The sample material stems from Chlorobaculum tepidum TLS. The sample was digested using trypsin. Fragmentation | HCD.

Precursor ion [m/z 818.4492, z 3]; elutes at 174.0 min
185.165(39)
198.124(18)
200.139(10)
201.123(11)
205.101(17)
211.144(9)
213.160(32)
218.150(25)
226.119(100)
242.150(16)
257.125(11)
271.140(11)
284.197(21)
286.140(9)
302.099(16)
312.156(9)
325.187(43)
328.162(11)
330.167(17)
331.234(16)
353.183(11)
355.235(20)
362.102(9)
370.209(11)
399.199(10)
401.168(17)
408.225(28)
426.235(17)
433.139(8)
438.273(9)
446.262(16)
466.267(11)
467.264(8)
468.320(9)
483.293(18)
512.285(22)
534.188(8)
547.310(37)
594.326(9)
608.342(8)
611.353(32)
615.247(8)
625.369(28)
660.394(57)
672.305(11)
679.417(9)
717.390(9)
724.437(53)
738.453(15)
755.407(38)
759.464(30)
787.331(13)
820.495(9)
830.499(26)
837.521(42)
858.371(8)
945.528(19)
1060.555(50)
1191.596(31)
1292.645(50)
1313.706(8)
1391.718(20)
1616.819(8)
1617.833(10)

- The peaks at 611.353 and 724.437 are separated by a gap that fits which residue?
  That is a gap of 113.084, so it matches leucine or isoleucine (L/I) (residue mass 113.084).

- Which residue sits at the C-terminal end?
  K = lysine.

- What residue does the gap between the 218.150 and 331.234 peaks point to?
  Observed 113.084, residue mass 113.084, matched to leucine or isoleucine (L/I).

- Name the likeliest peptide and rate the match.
  IVAAQQLLPQVTMDDAVLTDIAK - confident, 99%

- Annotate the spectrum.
  a2 185.165
int(PQ-CO) 198.124
y2-H2O 200.139
y2-NH3 201.123
int(LP) 211.144
b2 213.160
y2 218.150
int(PQ) 226.119
int(QL) 242.150
int(QQ) 257.125
int(AAQ) 271.140
b3 284.197
int(DAV) 286.140
int(DDA) 302.099
int(LTD-H2O) 312.156
int(PQV) 325.187
int(AQQ) 328.162
int(LTD) 330.167
y3 331.234
b4 355.235
int(MDD) 362.102
int(QQL) 370.209
int(AAQQ) 399.199
int(DDAV) 401.168
int(PQVT) 426.235
int(MDDA) 433.139
int(LPQV) 438.273
y4 446.262
b5-NH3 466.267
b5 483.293
y5 547.310
b6-NH3 594.326
b6 611.353
y6 660.394
int(PQVTMD) 672.305
b7 724.437
y7 759.464
b8-NH3 820.495
y8 830.499
b8 837.521
y9 945.528
y10 1060.555
y11 1191.596
y12 1292.645
y13 1391.718
y15 1616.819
y15 M+1 1617.833

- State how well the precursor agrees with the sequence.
  The calculated m/z equals 818.4488; accordingly, the error equals +0.4 ppm.

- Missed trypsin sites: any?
  Count: 0.